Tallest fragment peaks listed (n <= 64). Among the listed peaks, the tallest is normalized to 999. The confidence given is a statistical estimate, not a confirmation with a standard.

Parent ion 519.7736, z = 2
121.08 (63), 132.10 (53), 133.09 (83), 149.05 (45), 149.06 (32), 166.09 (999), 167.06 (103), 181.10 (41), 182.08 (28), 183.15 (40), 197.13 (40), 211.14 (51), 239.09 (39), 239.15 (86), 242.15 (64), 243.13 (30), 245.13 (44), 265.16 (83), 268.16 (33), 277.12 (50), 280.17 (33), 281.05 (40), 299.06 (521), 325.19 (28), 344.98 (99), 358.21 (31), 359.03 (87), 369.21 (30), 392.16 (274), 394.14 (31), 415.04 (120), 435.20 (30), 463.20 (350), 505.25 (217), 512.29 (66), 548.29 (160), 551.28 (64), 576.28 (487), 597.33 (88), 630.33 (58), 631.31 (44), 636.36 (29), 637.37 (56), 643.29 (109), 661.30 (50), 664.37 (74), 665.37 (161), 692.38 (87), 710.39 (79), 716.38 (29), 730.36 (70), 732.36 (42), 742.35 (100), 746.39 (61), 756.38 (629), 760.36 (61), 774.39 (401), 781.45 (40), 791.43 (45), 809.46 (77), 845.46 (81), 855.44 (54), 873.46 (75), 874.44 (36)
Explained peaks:
y1	166.09
y2	265.16
b2	211.14
b3	358.21
b4	505.25
b5	576.28
b7	774.39
b8	873.46
b5-CH4SO	512.29
b7-CH4SO	710.39
b7-H2O	756.38
b8-CH4SO	809.46
b8-H2O	855.44
a2	183.15
a5	548.29
a7	746.39
a8	845.46
int(PF)	245.13
int(APTV)	369.21
int(PFM(+15.99))	392.16
int(PFM(+15.99)A)	463.20
int(PFM(+15.99)APT)	661.30
Suggested sequence: LPFM(+15.99)APTVF - firm
Calculated monoisotopic mass: 1037.5256 Da; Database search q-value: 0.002; From protein: Sideroflexin-4 (SFXN4, Q6P4A7); Position in protein: 114-122; Measured neutral mass: 1037.533 Da; Stretches of unproven order: L1-P2, P6-T7

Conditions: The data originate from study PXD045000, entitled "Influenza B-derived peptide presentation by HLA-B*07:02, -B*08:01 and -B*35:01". Biological source: Homo sapiens. Sample details: strain: C1R.B*35:01; material: B-lymphoblastoid cells; genotype: transfected with HLA-B*35:01; treatment: uninfected; extract: HLA class I peptides immunopurified with W6/32 antibody; fraction: pool 4. Prep note: protease digestion skipped. What were the spectra measured on? Q Exactive.